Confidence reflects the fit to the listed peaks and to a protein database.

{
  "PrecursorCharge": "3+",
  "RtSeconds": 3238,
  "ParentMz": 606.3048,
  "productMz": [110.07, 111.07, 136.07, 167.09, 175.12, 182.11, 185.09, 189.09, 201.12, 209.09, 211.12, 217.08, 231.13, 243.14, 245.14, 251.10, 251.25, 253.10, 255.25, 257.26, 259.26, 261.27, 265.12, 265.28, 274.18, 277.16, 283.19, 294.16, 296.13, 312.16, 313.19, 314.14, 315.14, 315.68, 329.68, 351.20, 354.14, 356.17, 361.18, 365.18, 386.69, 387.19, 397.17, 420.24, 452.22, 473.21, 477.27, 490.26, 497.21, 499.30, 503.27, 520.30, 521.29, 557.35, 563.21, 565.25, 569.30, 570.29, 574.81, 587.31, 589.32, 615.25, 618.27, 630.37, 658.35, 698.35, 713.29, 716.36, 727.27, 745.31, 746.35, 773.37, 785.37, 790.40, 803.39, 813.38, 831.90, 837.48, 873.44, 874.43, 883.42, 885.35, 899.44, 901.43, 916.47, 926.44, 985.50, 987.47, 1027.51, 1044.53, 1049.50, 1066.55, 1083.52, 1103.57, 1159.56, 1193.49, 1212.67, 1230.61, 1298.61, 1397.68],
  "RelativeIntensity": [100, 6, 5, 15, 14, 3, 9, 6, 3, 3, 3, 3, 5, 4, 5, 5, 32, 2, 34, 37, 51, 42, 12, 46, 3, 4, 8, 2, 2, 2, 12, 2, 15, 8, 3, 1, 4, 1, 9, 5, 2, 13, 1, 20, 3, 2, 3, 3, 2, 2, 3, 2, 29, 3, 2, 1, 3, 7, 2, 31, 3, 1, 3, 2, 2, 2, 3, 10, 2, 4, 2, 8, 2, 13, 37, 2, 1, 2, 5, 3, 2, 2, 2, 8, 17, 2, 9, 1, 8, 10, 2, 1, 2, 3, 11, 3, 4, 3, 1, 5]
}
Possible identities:
* [+304.2071]-DTHDQLSEPSEVR [very high]
Mods: a TMTpro tag on the N-terminus
Elemental formula: C69[13C]7H122N20[15N]2O29
Calculated mass: 1815.8924 Da
Precursor error: +0.1 ppm
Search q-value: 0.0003
Precursor neutral mass: 1815.893 Da
Explained peaks: 110.07 imm. H, 175.12 y(1), 185.09 internal-PS, 201.12 internal-LS, 217.08 internal-SE, 253.10 internal-HD, 274.18 y(2), 294.16 y(5)++, 329.68 b(3)++, 354.14 internal-THD, 387.19 b(4)++, 420.24 b(1), 490.26 y(4), 503.27 b(2)-H2O, 521.29 b(2), 569.30 y(5)-H2O, 570.29 y(5)-NH3, 587.31 y(5), 658.35 b(3), 698.35 y(6)-H2O, 716.36 y(6), 773.37 b(4), 785.37 y(7)-H2O, 803.39 y(7), 813.38 b(12)-NH3++, 873.44 a(5), 883.42 b(5)-H2O, 899.44 y(8)-NH3, 901.43 b(5), 916.47 y(8), 1027.51 y(9)-NH3, 1044.53 y(9), 1083.52 b(7)-H2O, 1159.56 y(10), 1230.61 b(8), 1397.68 y(12)

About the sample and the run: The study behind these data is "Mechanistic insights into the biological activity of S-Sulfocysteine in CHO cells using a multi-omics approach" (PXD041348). In terms of species, the sample is from Cricetulus griseus. Sample details: run type: fraction series; strain: CHO-K1 GS; material: cells; extract: tryptic peptides, high pH reversed-phase fraction; fraction: fraction 1. The protein sample was treated with trypsin for digestion. Acquired on timsTOF Pro.